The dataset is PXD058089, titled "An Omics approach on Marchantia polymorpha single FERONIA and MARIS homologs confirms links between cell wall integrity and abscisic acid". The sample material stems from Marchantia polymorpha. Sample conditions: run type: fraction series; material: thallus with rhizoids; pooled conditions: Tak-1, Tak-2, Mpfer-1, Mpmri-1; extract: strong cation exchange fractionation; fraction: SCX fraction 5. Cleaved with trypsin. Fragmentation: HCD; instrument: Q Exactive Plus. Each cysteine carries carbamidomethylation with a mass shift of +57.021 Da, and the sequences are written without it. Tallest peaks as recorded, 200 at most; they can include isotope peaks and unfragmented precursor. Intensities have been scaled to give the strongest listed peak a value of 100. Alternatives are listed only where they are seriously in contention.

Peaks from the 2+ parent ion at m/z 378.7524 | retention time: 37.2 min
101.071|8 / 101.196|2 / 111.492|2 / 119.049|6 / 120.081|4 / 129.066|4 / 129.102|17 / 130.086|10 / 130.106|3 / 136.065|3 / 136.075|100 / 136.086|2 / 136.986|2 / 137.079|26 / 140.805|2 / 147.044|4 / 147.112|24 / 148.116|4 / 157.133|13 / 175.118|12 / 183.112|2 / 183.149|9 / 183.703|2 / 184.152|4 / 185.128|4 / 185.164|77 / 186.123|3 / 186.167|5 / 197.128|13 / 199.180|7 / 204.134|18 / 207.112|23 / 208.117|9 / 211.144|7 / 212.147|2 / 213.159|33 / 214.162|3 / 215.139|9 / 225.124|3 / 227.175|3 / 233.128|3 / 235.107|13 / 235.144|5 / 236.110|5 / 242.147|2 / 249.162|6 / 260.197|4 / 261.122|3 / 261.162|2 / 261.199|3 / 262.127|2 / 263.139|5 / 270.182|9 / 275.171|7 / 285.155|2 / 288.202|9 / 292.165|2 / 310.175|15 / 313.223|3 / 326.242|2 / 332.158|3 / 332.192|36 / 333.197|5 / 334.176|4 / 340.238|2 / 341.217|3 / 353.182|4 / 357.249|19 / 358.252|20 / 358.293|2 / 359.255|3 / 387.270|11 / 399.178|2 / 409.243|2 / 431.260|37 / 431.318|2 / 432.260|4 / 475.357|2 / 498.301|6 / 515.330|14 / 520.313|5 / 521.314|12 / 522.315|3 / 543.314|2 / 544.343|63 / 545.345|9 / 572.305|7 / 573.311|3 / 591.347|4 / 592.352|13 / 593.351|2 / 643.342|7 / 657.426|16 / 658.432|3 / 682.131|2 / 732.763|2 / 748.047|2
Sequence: VLIVGAGK
Assignment confidence: firm
Could also be: none
Molecular formula: C35H65N9O9
Bonds covered: 7 of 7
Protein's organism: Marchantia polymorpha
Measured neutral mass: 755.490 Da
Marked peaks: y1-H2O+ at 129.102, y1-NH3+ at 130.086, y1-H2O+ 13C at 130.106, y1+ at 147.112, y1+ 13C at 148.116, a2+ at 185.164, y2-H2O+ at 186.123, a2+ 13C at 186.167, y2+ at 204.134, b2+ at 213.159, b2+ 13C at 214.162, IVG internal at 270.182, y3+ at 275.171, VGAG internal at 285.155, b3+ at 326.242, y4+ at 332.192, y4+ 13C at 333.197, IVGA internal at 341.217, y5+ at 431.260, y5+ 13C at 432.260, y6+ at 544.343, y6+ 13C at 545.345, y7+ at 657.426, y7+ 13C at 658.432